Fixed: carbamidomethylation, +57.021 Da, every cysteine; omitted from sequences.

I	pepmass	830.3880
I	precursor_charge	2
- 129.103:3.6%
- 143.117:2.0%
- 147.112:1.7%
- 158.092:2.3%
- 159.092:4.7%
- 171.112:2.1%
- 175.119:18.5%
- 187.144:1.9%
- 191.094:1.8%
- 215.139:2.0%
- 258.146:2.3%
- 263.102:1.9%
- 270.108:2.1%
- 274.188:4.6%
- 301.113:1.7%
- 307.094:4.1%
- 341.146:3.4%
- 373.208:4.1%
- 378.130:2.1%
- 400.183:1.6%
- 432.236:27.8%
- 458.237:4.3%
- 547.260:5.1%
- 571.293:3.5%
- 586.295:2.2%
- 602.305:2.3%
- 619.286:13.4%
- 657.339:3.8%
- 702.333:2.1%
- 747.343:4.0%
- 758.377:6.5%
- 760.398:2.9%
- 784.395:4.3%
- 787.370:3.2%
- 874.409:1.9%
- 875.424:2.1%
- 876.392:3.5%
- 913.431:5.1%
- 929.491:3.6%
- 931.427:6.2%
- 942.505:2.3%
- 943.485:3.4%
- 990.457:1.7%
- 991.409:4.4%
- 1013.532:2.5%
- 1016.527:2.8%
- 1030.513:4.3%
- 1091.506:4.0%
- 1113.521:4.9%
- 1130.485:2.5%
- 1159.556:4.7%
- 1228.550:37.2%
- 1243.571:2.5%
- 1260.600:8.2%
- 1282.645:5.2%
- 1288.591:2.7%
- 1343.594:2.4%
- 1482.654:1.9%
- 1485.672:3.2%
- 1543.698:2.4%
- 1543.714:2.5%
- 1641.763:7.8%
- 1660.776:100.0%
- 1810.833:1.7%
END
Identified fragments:
158.092: y1-NH3
159.092: Imm-W
175.119: y1
400.183: b4
432.236: y3
547.260: y4
747.343: y6
784.395: b7
876.392: y7
913.431: b8
991.409: y8
1113.521: b10
1130.485: y9-NH3
1228.550: b11
1243.571: y10-NH3
1260.600: y10
1485.672: b13
Candidate peptides:
1. AAQELRDEAEDWAR 0.99
Elemental formula: C69H106N22O26 | Theoretical neutral mass: 1658.7649 Da | Share of listed intensity explained: 36% | Protein: Cellulose-binding protein (SRIMR7_24525, A0ABY3Z595) | Protein positions: 120-133 | Residues the ladder does not order: A1-E4, L5-R6, A9-E10, W12-A13

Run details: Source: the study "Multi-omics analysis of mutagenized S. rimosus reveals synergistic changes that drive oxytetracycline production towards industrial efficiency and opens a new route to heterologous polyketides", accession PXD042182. Species sampled: Streptomyces rimosus subsp. rimosus. Conditions of this sample: material: cells. The digesting enzyme was trypsin. MS/MS acquired on Q Exactive HF. These are deconvoluted peaks, so an ion of higher charge, the precursor included, can appear at its 1+ m/z.